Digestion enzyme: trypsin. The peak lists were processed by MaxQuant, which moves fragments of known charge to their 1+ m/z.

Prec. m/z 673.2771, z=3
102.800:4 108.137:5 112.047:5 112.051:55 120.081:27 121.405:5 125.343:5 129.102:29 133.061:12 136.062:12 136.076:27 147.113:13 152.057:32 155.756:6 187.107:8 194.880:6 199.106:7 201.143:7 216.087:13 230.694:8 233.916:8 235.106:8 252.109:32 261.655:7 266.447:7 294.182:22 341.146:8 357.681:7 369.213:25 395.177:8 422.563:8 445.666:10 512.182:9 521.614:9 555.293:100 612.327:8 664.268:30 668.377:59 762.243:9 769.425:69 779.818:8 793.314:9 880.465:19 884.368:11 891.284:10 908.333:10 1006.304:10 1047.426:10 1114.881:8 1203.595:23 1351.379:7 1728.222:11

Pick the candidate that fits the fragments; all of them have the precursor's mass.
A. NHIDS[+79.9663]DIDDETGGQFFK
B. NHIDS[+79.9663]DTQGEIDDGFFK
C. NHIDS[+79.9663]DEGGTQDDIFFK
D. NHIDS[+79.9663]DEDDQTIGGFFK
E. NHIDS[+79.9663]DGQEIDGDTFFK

Choice D, NHIDS[+79.9663]DEDDQTIGGFFK.

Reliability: very strong
Fragment annotation:
ion	m/z
immonium F	120.081
y1-H2O	129.102
y1	147.113
b2	252.109
y2	294.182
b9-H3PO4(2+)	512.182
y5	555.293
b6-H3PO4	664.268
y6	668.377
b6	762.243
y7	769.425
b7-H3PO4	793.314
y8-NH3	880.465
b7	891.284
b8-H3PO4	908.333
b8	1006.304